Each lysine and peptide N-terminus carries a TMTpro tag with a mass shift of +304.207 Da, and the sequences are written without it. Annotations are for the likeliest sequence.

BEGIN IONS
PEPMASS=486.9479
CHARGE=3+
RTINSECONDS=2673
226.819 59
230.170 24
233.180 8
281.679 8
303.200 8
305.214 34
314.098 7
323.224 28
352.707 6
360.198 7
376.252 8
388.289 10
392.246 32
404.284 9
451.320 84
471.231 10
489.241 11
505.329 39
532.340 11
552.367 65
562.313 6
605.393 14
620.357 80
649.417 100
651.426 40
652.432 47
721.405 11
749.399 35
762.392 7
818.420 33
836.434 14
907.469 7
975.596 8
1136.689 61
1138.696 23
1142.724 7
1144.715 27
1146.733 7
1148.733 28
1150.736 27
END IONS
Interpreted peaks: 451.320 = y1; 552.367 = y2; 392.246 = b1; 505.329 = b2; 620.357 = b3; 749.399 = b4; 836.434 = b5; 907.469 = b6; 605.393 = y3-H2O; 303.200 = y3-H2O++; 818.420 = b5-H2O; 721.405 = a4; 305.214 = whole tag
Best hit: SLDESATK 0.99
Chemical formula: C50[13C]14H109N11[15N]4O22 | Calculated mass: 1457.8223 Da | Intensity explained: 43% | Cleavages seen: 7 of 7 | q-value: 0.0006 | Species: Bdellovibrio bacteriovorus | Order not fixed by the main ion series: none

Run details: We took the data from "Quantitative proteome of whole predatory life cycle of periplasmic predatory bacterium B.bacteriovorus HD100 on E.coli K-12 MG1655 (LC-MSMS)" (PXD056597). Taxon: Bdellovibrio bacteriovorus HD100. Recorded for this sample: strain: HD100 and K-12 MG1655; material: cell pellet; genotype: wild type; medium: Ca/HEPES buffer. Digestion was done with trypsin. Analysis was carried out on Orbitrap Fusion Lumos.